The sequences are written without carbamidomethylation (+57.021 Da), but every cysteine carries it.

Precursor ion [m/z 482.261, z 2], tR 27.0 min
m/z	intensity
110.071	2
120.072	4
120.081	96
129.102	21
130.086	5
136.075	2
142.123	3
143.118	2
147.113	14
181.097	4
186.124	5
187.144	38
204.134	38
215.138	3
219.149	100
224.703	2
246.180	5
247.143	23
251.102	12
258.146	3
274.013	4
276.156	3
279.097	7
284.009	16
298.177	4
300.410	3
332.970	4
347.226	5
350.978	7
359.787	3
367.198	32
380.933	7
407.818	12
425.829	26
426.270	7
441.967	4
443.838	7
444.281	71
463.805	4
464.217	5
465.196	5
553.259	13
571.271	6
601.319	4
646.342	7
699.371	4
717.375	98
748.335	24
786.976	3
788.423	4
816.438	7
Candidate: FVASDPTVK (secure)
Monoisotopic mass: 962.5073 Da | Share of listed intensity explained: 59% | Protein: Gamma-tubulin complex component 3 (TUBGCP3, Q96CW5) | Position in protein: 447-455 | Protein's organism: Homo sapiens | Observed mass: 962.507 Da | Order taken from the database: S4-D5
Annotated peaks: y1 = 147.113, y2 = 246.180, y3 = 347.226, y4 = 444.281, y6 = 646.342, y7 = 717.375, y8 = 816.438, b2 = 247.143, y1-H2O = 129.102, y1-NH3 = 130.086, y4-H2O = 426.270, y7-H2O = 699.371, a2 = 219.149, internal VAS = 258.146, internal PTV = 298.177, immonium F = 120.081

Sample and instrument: The sample derives from Homo sapiens. Which fragmentation method? HCD.